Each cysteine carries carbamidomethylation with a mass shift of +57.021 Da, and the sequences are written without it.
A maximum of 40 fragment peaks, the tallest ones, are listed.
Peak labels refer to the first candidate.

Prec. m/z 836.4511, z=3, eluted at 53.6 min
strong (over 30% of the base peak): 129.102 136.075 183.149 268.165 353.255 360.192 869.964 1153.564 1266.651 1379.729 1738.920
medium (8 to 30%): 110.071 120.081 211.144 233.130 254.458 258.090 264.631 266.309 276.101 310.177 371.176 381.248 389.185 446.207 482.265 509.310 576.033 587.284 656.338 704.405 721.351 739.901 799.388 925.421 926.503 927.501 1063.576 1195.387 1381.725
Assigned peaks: y1-H2O (129.102), imm. Y (136.075), a2 (183.149), b2 (211.144), b3 (268.165), internal-QM[Oxidation] (276.101), y2 (310.177), a4 (353.255), internal-PYV (360.192), b4 (381.248), internal-IQM[Oxidation] (389.185), internal-GIQM[Oxidation] (446.207), b5 (509.310), b6 (656.338), y13^2 (739.901), y15^2 (869.964), y16^2 (926.503), y10 (1153.564), y11 (1266.651), y12 (1379.729), y15 (1738.920)
Putative peptide: [Delta:H(2)C(2)]-ALGIQM[Oxidation]IPYVLICDGKGNIVYK, fairly high, 85% / another sequence or form, very low, 15%
Mods: an acetaldehyde adduct on the N-terminus and oxidation on M6 | Monoisotopic mass: 2506.3328 Da | Precursor mass error: -0.5 ppm | Measured neutral mass: 2506.331 Da

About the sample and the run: The analysed material came from Prevotella intermedia ATCC 25611 = DSM 20706. The sample: strain: ATCC 25611. Cleavage enzyme: trypsin. Data acquired on Orbitrap Fusion Lumos.